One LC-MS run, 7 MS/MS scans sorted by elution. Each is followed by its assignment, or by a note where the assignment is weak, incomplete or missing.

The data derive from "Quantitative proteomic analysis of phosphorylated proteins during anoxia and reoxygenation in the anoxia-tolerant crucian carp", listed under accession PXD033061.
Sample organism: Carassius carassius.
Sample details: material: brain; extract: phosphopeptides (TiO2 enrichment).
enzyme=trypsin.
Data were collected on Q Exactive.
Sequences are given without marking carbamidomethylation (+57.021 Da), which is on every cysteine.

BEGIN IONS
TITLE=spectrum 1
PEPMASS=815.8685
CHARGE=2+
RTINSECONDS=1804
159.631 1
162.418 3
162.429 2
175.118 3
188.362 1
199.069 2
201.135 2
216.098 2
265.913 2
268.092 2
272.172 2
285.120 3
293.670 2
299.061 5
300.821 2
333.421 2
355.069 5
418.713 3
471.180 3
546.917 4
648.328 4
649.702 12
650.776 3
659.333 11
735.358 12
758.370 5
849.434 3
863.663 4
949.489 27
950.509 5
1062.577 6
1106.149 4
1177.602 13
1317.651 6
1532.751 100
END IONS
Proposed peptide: SQS[Phospho]ADITLSSEKER, probability 99%
Labelled peaks:
| m/z | ion |
|---|---|
| 175.12 | y1 |
| 199.07 | b2-NH3 |
| 216.10 | b2 |
| 285.12 | b3-H3PO4 |
| 471.18 | b5-H3PO4 |
| 648.33 | y5 |
| 659.33 | y12-H3PO4++ |
| 735.36 | y6 |
| 949.49 | y8 |
| 1062.58 | y9 |
| 1177.60 | y10 |
| 1317.65 | y12-H3PO4 |

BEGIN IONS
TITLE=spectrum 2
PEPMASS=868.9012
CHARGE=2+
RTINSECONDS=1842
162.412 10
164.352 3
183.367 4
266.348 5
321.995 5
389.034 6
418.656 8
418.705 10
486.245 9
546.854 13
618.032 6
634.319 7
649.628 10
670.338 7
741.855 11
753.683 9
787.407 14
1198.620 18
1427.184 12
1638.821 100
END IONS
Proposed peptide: GVGSAS[Phospho]PTNVSTLHSSR, probability 85% / GVGS[Phospho]ASPTNVSTLHSSR, probability 5%
Labelled peaks under the best match:
| m/z | ion |
|---|---|
| 486.25 | y4 |
| 634.32 | y12-H3PO4++ |
| 741.86 | y15-H3PO4++ |
| 787.41 | y7 |
| 1198.62 | y11 |

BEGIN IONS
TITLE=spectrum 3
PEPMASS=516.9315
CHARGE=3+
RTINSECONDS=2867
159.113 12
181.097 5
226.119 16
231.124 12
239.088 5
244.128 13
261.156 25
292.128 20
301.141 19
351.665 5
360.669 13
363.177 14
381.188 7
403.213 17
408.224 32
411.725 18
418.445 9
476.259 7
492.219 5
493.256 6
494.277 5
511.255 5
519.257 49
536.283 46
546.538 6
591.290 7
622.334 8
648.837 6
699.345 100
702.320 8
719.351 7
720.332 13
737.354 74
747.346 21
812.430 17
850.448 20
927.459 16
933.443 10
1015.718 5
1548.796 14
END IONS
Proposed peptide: DKHIQDLYQFNK, probability 99%
Labelled peaks:
| m/z | ion |
|---|---|
| 226.12 | b2-H2O |
| 244.13 | b2 |
| 261.16 | y2 |
| 292.13 | internal YQ |
| 360.67 | b6-NH3++ |
| 363.18 | b3-H2O |
| 381.19 | b3 |
| 408.22 | y3 |
| 476.26 | b4-H2O |
| 494.28 | b4 |
| 511.26 | precursor-NH3+++ |
| 519.26 | y4-NH3 |
| 536.28 | y4 |
| 622.33 | b5 |
| 699.35 | y5 |
| 719.35 | b6-H2O |
| 720.33 | b6-NH3 |
| 737.35 | b6 |
| 812.43 | y6 |
| 850.45 | b7 |
| 927.46 | y7 |

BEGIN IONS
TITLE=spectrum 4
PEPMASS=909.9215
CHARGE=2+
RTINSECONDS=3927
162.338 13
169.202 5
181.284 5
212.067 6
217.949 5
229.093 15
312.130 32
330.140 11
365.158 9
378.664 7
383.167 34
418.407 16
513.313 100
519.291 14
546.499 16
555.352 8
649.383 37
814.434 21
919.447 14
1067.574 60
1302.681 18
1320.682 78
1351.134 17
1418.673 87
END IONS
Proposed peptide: NNTAPSS[Phospho]PGVDSVPLQR, probability 80% / NNTAPS[Phospho]SPGVDSVPLQR, probability 10%
Labelled peaks under the best match:
| m/z | ion |
|---|---|
| 212.07 | b2-NH3 |
| 229.09 | b2 |
| 312.13 | b3-H2O |
| 330.14 | b3 |
| 383.17 | b4-H2O |
| 513.31 | y4 |
| 814.43 | y7 |
| 1067.57 | y10 |
| 1320.68 | y13-H3PO4 |
| 1418.67 | y13 |

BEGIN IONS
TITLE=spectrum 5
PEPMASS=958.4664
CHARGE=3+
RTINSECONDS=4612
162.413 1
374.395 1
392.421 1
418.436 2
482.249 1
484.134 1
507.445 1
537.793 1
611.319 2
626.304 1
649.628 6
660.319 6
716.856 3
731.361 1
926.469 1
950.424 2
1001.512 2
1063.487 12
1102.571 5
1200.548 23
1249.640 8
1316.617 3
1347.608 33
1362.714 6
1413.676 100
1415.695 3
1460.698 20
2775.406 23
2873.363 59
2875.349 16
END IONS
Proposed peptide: RQNT[Phospho]IEQLHFIPGGGGSGGGVASNQGVR, probability 90%
Labelled peaks:
| m/z | ion |
|---|---|
| 482.25 | b4-H3PO4 |
| 926.47 | y10-H2O |
| 1001.51 | y11 |
| 1063.49 | b8 |
| 1102.57 | b9-H3PO4 |
| 1200.55 | b9 |
| 1249.64 | b10-H3PO4 |
| 1316.62 | y16 |
| 1347.61 | b10 |
| 1362.71 | b11-H3PO4 |
| 1413.68 | y17 |
| 1460.70 | b11 |
| 2873.36 | precursor |

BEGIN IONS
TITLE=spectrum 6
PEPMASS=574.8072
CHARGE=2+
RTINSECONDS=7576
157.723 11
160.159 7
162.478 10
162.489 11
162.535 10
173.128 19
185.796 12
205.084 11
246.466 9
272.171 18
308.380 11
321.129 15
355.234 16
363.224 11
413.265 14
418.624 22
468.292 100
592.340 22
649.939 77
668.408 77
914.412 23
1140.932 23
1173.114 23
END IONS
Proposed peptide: SLS[Phospho]LSLPVPR, probability 50% / S[Phospho]LSLSLPVPR, probability 40%
Labelled peaks under the best match:
| m/z | ion |
|---|---|
| 173.13 | a2 |
| 272.17 | y2 |
| 468.29 | y4 |
| 668.41 | y6 |

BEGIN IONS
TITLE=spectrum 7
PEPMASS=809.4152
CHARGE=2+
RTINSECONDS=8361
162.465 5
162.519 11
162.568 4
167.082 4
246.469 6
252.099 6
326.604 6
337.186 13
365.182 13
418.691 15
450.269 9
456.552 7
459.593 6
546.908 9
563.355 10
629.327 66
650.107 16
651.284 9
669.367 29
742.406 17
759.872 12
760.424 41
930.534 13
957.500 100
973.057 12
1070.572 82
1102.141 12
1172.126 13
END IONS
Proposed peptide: LS[Phospho]PGLLSQIPEEVR, probability 90%
Labelled peaks:
| m/z | ion |
|---|---|
| 337.19 | b4-H3PO4 |
| 450.27 | b5-H3PO4 |
| 563.36 | b6-H3PO4 |
| 629.33 | y5 |
| 669.37 | y12++ |
| 742.41 | y6 |
| 760.42 | precursor-H3PO4++ |
| 957.50 | y8 |
| 1070.57 | y9 |